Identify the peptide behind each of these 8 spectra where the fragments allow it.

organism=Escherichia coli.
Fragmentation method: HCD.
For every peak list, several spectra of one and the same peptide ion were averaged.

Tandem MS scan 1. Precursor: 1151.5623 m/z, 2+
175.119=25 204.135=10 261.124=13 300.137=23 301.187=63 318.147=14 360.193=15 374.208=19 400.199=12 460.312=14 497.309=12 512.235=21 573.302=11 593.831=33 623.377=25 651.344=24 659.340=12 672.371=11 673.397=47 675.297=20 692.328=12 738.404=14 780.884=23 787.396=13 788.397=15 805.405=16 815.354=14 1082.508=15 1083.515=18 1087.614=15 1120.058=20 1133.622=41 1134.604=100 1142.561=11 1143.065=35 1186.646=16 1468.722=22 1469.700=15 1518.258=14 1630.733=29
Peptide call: MDDQLKQSALDFHEFPVPGK, 60%; else other, 40%
Annotated peaks:
y3 301.187
parent-NH3++ 1143.065
y5 497.309
parent-H2O++ 1142.561
y2 204.135

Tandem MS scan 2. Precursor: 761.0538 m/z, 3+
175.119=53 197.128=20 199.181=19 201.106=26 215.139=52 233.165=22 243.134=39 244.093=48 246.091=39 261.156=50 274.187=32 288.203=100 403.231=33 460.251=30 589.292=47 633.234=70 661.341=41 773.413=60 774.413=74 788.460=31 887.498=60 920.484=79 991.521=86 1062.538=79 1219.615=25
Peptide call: LRLLYEC[Carbamidomethyl]NPMAFLAEQAGGK, 90%
PTMs: carbamidomethylation on C7
Molecular formula: C101H161N27O29S2
Intensity explained: 43%
Annotated peaks:
y10 991.521
b8 1062.538
y9 920.484
y8 773.413
y3 261.156
y6 589.292
int AFLA 403.231
b6 788.460
y5 460.251
y12 1219.615

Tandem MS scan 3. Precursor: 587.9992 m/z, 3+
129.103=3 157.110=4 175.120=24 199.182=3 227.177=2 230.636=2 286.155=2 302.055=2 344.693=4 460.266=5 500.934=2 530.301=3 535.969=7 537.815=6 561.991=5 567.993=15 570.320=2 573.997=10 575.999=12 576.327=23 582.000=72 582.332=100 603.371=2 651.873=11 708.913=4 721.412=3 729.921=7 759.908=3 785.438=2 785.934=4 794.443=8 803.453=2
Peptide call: LLSHRPVRDIDRER, 90%
PTMs: none
Molecular formula: C74H128N28O22
Intensity explained: 74%
Annotated peaks:
parent-NH3+++ 582.332
parent-H2O+++ 582.000
y1 175.120
b11++ 651.873
b13++ 794.443
b12++ 729.921
b9++ 537.815
y3 460.266
y1-H2O 157.110
b13-NH3++ 785.934
y5++ 344.693
a2 199.182
y12-NH3++ 759.908
b12-NH3++ 721.412
b13-H2O++ 785.438
y2-H2O 286.155
b2 227.177
y3++ 230.636

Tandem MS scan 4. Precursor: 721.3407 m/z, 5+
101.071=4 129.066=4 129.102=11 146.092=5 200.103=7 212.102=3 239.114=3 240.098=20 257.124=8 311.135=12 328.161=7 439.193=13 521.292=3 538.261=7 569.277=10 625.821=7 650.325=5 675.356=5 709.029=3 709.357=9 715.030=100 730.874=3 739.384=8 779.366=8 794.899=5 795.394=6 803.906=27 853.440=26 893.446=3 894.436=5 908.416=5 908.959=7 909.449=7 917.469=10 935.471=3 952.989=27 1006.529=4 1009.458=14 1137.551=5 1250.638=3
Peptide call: MHQFDKVEMVQIVRPEDSMAALEEM[Oxidation]TGHAEK, 20%; else MHQFDKVEMVQIVRPEDSM[Oxidation]AALEEMTGHAEK, 15%; else M[Oxidation]HQFDKVEMVQIVRPEDSMAALEEMTGHAEK, 15%; else MHQFDKVEM[Oxidation]VQIVRPEDSMAALEEMTGHAEK, 10%; else other, 40%
Too few site-determining ions to place the modification firmly.
Annotated peaks, taking the likeliest candidate:
y18++ 1009.458
y1-H2O 129.102
imm Q 101.071

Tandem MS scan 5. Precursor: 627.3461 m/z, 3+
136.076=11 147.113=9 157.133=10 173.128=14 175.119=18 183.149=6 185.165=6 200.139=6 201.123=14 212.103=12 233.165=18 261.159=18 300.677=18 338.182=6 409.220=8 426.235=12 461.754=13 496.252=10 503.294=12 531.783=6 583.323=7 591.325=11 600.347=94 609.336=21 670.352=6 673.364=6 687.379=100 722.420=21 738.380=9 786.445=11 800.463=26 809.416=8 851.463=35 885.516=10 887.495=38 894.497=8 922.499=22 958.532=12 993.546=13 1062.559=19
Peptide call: LSHASLLEAASLSPSQLR, 99%
PTMs: none
Molecular formula: C81H138N24O27
Intensity explained: 80%
Annotated peaks:
y6 687.379
y5 600.347
y8 887.495
b8 851.463
y7 800.463
b9 922.499
b6 609.336
b7 722.420
b11-H2O 1062.559
y1 175.119
y5++ 300.677
a2 173.128
b2 201.123
b10 993.546
b9++ 461.754
y4 503.294
b8++ 426.235
y9 958.532
b6-H2O 591.325
b5 496.252
b4 409.220
a9 894.497
y5-NH3 583.323
b3 338.182
y6-NH3 670.352
b11-H2O++ 531.783

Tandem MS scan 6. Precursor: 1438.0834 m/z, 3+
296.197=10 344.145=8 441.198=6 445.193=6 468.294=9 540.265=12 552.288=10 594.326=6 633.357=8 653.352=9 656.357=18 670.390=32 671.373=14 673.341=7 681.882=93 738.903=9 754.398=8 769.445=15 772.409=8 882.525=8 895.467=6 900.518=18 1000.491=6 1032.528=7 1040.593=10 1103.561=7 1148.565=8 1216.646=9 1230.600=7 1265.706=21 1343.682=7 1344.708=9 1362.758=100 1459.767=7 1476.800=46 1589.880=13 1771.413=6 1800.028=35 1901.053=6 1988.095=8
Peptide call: LTVEDLTGGNFTITNGGVFGSLMSTPIINPPQSAILGMHAIK, 90%
PTMs: none
Molecular formula: C192H311N49O59S2
Intensity explained: 81%
Annotated peaks:
y13 1362.758
y13++ 681.882
y14 1476.800
y17 1800.028
y12 1265.706
y17++ 900.518
y6 656.357
y7 769.445
y15 1589.880
b5-H2O 540.265
b3-H2O 296.197
y10 1040.593
y14++ 738.903
y4 468.294
b6-H2O 653.352
y12++ 633.357
b7-H2O 754.398
int VED 344.145
y8 882.525
b7 772.409
y19 1988.095
b12-H2O 1230.600
y14-NH3 1459.767
b13-H2O 1343.682
b10 1000.491
int TVED 445.193
int PPQSAI 594.326
y18 1901.053

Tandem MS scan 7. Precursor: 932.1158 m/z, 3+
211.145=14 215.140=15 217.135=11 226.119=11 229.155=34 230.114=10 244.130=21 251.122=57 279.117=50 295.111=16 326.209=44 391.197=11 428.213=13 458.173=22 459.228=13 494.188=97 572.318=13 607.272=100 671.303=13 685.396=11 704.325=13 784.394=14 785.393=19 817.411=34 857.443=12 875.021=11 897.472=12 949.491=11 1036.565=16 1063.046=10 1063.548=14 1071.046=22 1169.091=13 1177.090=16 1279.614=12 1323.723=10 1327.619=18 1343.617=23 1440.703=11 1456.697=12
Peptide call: MFYPDPFDVIIIGGGHAGTEAAM[Oxidation]AAAR, 50%; else M[Oxidation]FYPDPFDVIIIGGGHAGTEAAMAAAR, 5%; else other, 45%
Too few site-determining ions to place the modification firmly.
Annotated peaks, taking the likeliest candidate:
a2 251.122
b2 279.117
y15 1343.617
y22++ 1071.046
y17++ 785.393
y24++ 1177.090
int PFDV 459.228
int PDPFDV 671.303
int PFDVI 572.318
y16 1456.697
y15-CH4SO 1279.614
int PFDVII 685.396
int AGT 230.114

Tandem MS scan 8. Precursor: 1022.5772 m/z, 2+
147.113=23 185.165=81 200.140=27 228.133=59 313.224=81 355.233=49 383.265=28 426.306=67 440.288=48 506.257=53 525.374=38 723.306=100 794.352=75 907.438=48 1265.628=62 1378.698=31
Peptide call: LVLGAVILGSTLLAGC[Carbamidomethyl]SSNAK, 90%
PTMs: carbamidomethylation on C16
Molecular formula: C89H158N24O28S
Intensity explained: 73%
Annotated peaks:
y7 723.306
a2 185.165
y8 794.352
y13 1265.628
int GAV 228.133
y5 506.257
int LLAG 355.233
y9 907.438
y14 1378.698
b4 383.265
y2-H2O 200.140
y1 147.113